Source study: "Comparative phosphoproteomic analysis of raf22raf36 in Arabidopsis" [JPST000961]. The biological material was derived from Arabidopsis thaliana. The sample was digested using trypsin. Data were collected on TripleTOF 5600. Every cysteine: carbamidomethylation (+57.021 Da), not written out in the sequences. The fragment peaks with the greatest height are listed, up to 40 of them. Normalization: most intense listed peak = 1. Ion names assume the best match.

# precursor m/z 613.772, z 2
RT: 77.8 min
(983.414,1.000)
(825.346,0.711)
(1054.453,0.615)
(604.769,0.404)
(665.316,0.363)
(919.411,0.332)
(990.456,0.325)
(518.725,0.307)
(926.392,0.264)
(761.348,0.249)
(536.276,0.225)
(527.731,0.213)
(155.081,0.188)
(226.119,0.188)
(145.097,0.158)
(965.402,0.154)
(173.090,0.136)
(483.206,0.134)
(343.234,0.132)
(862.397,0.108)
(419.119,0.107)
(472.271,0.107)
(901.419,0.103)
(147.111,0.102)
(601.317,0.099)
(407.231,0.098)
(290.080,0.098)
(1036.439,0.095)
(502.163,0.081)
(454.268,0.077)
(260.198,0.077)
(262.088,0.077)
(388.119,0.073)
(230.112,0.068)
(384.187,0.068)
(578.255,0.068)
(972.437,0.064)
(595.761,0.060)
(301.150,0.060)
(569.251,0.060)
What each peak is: y8 983.414, y6 825.346, y9 1054.453, precursor-H2O++ 604.769, y5 665.316, y8-CH4SO 919.411, y9-CH4SO 990.456, y9-H2O++ 518.725, y7 926.392, y6-CH4SO 761.348, y4 536.276, y9++ 527.731, b2-H2O 155.081, b3-H2O 226.119, a2 145.097, y8-H2O 965.402, b2 173.090, y8-H2O++ 483.206, y3-CH4SO 343.234, y7-CH4SO 862.397, y1 147.111, y5-CH4SO 601.317, y3 407.231, internal CE 290.080, y9-H2O 1036.439, y2 260.198, internal TAG 230.112, b5-H2O 384.187, y10++ 578.255, b4 301.150, y10-H2O++ 569.251
Rank 1: ATAGTCEEM[Oxidation]IK
Match confidence: 0.50
Runners-up: ATAGTCEEM[Oxidation]LK (0.50)